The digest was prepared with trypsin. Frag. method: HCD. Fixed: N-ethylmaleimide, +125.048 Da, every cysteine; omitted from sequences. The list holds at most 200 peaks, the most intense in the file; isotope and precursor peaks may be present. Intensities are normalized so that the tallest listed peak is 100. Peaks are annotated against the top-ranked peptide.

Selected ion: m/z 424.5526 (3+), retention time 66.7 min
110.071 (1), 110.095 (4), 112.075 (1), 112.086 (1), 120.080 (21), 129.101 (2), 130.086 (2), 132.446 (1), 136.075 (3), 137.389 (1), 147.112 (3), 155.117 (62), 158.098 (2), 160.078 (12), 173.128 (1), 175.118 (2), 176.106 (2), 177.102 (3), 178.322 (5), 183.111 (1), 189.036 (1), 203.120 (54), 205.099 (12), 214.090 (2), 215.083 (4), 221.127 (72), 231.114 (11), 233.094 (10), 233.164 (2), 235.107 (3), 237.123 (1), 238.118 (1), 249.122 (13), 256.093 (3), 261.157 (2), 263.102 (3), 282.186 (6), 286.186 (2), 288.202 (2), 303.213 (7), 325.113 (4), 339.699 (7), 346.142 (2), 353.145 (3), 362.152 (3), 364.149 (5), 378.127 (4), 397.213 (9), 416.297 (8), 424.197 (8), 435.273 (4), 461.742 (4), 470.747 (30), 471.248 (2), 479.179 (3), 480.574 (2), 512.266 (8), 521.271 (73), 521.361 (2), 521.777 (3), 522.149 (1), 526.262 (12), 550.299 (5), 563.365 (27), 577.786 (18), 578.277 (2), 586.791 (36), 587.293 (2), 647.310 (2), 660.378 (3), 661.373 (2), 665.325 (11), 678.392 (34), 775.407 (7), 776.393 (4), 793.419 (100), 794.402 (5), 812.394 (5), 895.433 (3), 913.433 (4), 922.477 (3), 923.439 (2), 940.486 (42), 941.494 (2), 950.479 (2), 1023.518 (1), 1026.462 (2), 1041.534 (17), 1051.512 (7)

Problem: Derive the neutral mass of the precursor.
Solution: Result 1270.636 Da; calc: (m/z − 1.00728) × 3.

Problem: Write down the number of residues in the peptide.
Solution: Residue count: 10.

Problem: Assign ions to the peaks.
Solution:
- 147.112: y1 +K
- 303.213: y2 +R
- 416.297: y3 +L
- 563.365: y4 +F
- 282.186: y4 2+
- 678.392: y5 +D
- 339.699: y5 2+
- 793.419: y6 +D
- 397.213: y6 2+
- 940.486: y7 +F
- 470.747: y7 2+
- 1041.534: y8 +T
- 521.271: y8 2+
- 586.791: y9 2+ +M
- 231.114: b2 +VM
- 129.101: y1-H2O
- 130.086: y1-NH3
- 286.186: y2-NH3
- 660.378: y5-H2O
- 775.407: y6-H2O
- 776.393: y6-NH3
- 922.477: y7-H2O
- 461.742: y7-H2O 2+
- 1023.518: y8-H2O
- 512.266: y8-H2O 2+
- 577.786: y9-H2O 2+
- 578.277: y9-NH3 2+
- 203.120: a2
- 205.099: internal-MT-CO
- 215.083: internal-MT-H2O
- 221.127: internal-TF-CO
- 233.094: internal-MT
- 233.164: internal-FL-CO
- 235.107: internal-FD-CO
- 249.122: internal-TF
- 261.157: internal-FL
- 263.102: internal-FD
- 364.149: internal-TFD
- 378.127: internal-FDD
- 479.179: internal-TFDD
- 112.086: imm. R-NH3
- 120.080: imm. F
- 471.248: y7 2+ 13C
- 521.777: y8 2+ 13C
- 587.293: y9 2+ 13C
- 941.494: y7 13C

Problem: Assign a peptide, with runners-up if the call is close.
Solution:
1. VMTFDDFLRK (confidence 0.99)

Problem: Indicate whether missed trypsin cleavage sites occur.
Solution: 1, on the C-terminal side of R9.

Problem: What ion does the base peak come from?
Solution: The peak at m/z 793.419 is y6: the last 6 residues (DDFLRK), charge 1+.

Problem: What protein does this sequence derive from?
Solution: DNA-directed RNA polymerase subunit beta (Rt10032_c15g5549, A0A511KMB6, Rhodotorula toruloides), residues 793 to 802; it is shared, with other genes numbering 3.